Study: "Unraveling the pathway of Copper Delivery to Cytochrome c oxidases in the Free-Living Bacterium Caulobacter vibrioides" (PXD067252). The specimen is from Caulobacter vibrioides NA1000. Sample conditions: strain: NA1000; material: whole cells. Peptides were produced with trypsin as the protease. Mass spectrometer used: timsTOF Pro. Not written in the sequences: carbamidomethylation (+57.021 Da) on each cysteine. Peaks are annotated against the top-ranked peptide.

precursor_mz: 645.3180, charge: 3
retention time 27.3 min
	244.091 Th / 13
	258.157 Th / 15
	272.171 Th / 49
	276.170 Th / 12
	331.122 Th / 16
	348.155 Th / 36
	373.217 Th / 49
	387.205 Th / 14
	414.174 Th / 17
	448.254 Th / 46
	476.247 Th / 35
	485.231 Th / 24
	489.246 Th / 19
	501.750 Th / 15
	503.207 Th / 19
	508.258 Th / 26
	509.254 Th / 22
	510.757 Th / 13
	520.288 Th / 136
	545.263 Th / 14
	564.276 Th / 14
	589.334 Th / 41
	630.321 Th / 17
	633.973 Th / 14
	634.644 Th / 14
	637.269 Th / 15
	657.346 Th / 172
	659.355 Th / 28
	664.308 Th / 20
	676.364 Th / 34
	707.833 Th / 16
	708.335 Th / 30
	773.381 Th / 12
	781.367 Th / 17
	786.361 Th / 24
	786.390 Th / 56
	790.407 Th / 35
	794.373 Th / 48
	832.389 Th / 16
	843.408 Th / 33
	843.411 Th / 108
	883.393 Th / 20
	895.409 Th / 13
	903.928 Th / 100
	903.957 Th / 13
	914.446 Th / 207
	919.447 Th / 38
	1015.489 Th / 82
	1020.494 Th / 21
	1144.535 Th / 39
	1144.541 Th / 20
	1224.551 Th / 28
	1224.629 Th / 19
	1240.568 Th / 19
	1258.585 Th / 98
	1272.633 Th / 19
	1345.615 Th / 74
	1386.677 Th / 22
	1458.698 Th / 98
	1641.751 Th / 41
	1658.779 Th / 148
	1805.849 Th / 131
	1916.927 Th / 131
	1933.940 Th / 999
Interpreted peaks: 272.171 [y2], 373.217 [y3], 520.288 [y4], 657.346 [y5], 786.390 [y6], 843.411 [y7], 914.446 [y8], 1015.489 [y9], 508.258 [y9^2], 1144.541 [y10], 1258.585 [y11], 1345.615 [y12], 1458.698 [y13], 794.373 [y14^2], 1658.779 [y15], 1805.849 [y16], 276.170 [b2], 476.247 [b4], 589.334 [b5], 676.364 [b6], 790.407 [b7], 919.447 [b8], 1020.494 [b9], 510.757 [b9^2], 707.833 [b13^2], 781.367 [b14^2], 1240.568 [y11-18], 664.308 [y12-18^2], 1641.751 [y15-17], 258.157 [b2-18], 773.381 [b7-17], 501.750 [b9-18^2], 448.254 [a4], 1933.940 [precursor], 244.091 [int(NE)], 331.122 [int(SNE)], 348.155 [int(FAE)]
Proposed sequence: KFAELSNETAGEHFTPR
Posterior probability: 99%
Modified residues: none; Bonds covered: 15 of 16; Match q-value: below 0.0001; Protein match: site-specific DNA-methyltransferase (adenine-specific) (CCNA_00656, A0A0H3C6A9); Order taken from the database: P16-R17